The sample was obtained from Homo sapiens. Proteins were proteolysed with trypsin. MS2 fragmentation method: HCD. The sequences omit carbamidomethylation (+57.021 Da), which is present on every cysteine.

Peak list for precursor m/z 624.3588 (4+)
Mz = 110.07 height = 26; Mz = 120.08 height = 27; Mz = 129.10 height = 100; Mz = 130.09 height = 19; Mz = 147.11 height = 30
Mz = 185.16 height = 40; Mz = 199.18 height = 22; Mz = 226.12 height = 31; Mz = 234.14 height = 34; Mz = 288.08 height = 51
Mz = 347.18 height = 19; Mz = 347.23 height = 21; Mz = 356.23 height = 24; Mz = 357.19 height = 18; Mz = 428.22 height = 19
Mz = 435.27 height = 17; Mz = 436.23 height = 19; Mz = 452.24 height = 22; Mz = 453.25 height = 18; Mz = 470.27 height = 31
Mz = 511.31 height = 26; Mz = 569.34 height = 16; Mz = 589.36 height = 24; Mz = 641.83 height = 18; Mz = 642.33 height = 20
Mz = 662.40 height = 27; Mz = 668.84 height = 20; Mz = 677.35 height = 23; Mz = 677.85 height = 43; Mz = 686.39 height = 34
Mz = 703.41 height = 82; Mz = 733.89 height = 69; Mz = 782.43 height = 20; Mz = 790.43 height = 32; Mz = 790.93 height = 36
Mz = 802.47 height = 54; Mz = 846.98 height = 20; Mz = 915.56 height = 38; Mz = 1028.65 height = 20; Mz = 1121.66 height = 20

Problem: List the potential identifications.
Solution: DGDFKNLKNLHALILVNNKISK - very strong, 99%

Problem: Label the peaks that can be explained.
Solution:
- imm H, 110.07
- imm F, 120.08
- y1-H2O, 129.10
- y1-NH3, 130.09
- y1, 147.11
- y2, 234.14
- b3, 288.08
- y3, 347.23
- int. KNL, 356.23
- int. NNK, 357.19
- b11+++, 428.22
- int. LHAL, 435.27
- int. NLHA, 436.23
- int. NLKN, 470.27
- y5, 589.36
- b11++, 641.83
- b11++ M+1, 642.33
- b12-NH3++, 668.84
- b12++, 677.35
- y6-NH3, 686.39
- y6, 703.41
- b13++, 733.89
- b14++, 790.43
- b14++ M+1, 790.93
- y7, 802.47
- b15++, 846.98
- y8, 915.56
- y9, 1028.65

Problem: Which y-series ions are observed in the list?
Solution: y1, y2, y3, y5, y6, y7, y8 and y9.

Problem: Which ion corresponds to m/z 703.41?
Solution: That peak, m/z 703.41, is y6: the last 6 residues (NNKISK), charge 1+.

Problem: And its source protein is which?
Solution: Decorin (DCN, P07585), residues 98 to 119.

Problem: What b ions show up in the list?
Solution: b3, b11, b12, b13, b14 and b15.